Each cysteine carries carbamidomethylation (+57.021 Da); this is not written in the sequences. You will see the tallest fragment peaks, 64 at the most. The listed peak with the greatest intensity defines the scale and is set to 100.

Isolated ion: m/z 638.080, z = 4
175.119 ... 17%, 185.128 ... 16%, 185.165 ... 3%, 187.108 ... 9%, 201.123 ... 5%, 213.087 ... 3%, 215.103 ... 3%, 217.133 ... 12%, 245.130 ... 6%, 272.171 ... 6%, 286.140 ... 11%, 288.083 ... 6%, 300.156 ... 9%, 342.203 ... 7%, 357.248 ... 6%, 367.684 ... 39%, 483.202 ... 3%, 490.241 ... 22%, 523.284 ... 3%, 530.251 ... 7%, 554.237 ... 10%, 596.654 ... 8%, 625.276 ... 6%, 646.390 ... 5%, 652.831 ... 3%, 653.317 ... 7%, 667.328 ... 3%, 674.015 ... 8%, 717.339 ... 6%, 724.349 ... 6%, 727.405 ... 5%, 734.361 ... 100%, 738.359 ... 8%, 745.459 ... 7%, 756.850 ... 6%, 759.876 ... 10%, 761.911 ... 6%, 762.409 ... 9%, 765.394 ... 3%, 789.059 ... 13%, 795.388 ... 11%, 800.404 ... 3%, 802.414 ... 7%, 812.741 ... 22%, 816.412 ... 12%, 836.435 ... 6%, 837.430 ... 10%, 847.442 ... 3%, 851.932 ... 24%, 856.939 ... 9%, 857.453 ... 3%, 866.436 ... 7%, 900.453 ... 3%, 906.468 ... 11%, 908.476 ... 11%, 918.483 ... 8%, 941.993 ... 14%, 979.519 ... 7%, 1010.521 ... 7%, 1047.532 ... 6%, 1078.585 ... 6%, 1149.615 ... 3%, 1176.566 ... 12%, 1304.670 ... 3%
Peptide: IADVMHAVLGTHKEEAIPFWER
Confidence: firm
Modified residues: none
Intensity explained: 70%
Cleavages seen: 16 of 21
Source protein: Importin-5 (NEMVEDRAFT_v1g235624, A7SKV7)
Position in protein: 831-852
Organism: Nematostella vectensis
Peptide ends: one end was not made by the enzyme
Stretches of unproven order: V4-M5, G10-H12, P18-F19, W20-E21
Ion assignments: 734.361: y5, 367.684: y5^2, 851.932: b16^2, 490.241: y3, 812.741: y21^3, 175.119: y1, 185.128: b2, 941.993: y16^2, 789.059: y20^3, 1176.566: y9, 217.133: internal PF-CO, 816.412: b15^2, 286.140: internal ADV, 908.476: b17^2, 906.468: y15^2, 837.430: b8, 300.156: b3, 856.939: y14^2, 187.108: internal DV-CO, 918.483: y7, 674.015: y17^3, 738.359: b7, 1010.521: y17^2, 1047.532: y8, 717.339: y5-NH3, 245.130: internal PF, 800.404: y13^2, 483.202: internal DVMH, 215.103: internal DV, 847.442: y6, 652.831: y10^2, 667.328: b6, 1304.670: y10

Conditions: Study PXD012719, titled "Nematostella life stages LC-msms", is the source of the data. This sample is of Nematostella vectensis origin. Digestion protease: trypsin. MS2 spectra: HCD, acquired on Q Exactive.